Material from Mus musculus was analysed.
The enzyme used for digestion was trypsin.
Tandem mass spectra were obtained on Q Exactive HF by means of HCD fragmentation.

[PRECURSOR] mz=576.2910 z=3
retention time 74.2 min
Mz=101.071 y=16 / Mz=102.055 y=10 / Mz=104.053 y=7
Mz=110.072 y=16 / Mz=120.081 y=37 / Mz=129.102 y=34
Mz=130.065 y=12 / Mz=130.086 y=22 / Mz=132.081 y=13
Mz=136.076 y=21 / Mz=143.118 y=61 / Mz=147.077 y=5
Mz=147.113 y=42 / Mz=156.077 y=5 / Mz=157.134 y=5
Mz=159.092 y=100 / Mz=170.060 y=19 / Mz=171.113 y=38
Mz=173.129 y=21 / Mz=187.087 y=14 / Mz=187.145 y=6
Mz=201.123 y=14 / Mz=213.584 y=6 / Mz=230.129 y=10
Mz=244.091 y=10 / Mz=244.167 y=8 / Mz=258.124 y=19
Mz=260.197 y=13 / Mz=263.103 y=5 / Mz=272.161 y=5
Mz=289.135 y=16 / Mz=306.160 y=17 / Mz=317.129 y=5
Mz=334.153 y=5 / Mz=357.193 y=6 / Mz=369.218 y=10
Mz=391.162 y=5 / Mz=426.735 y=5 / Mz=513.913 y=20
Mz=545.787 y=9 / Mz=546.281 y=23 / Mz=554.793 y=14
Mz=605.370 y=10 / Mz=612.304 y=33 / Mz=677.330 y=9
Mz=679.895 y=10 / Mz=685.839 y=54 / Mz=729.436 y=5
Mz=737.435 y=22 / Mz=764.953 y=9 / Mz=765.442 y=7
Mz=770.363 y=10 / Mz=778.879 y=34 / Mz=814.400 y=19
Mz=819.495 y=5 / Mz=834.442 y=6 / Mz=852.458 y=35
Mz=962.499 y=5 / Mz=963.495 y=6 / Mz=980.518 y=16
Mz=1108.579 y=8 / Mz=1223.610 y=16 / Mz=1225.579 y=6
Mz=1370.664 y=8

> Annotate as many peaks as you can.
y1 = 147.113; y2 = 260.197; y6 = 737.435; y6 2+ = 369.218; y7 = 852.458; y7 2+ = 426.735; y8 = 980.518; y9 = 1108.579; y9 2+ = 554.793; y10 = 1223.610; y10 2+ = 612.304; y11 = 1370.664; y11 2+ = 685.839; y12 2+ = 778.879; y13 2+ = 814.400; b2 = 171.113; b3 = 357.193; y1-H2O = 129.102; y1-NH3 = 130.086; y7-H2O = 834.442; y8-H2O = 962.499; y8-NH3 = 963.495; y9-H2O 2+ = 545.787; y9-NH3 2+ = 546.281; y11-NH3 2+ = 677.330; y12-NH3 2+ = 770.363; a2 = 143.118; int(AW-CO) = 230.129; int(DQ) = 244.091; int(AW) = 258.124; int(FD) = 263.103; int(WF-CO) = 306.160; int(WF) = 334.153; int(FDQ) = 391.162; immonium Q = 101.071; immonium F = 120.081; immonium Y = 136.076; immonium W = 159.092

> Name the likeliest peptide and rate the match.
VAWFDQQN[+0.9840]GRTYLK (high)

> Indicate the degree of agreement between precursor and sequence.
Theory gives m/z 576.2898; the error is then +2.1 ppm.

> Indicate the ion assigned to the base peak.
mz=159.092; ion=immonium W; description=the immonium ion of tryptophan

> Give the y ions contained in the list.
y1, y2, y6, y7, y8, y9, y10, y11, y12 and y13.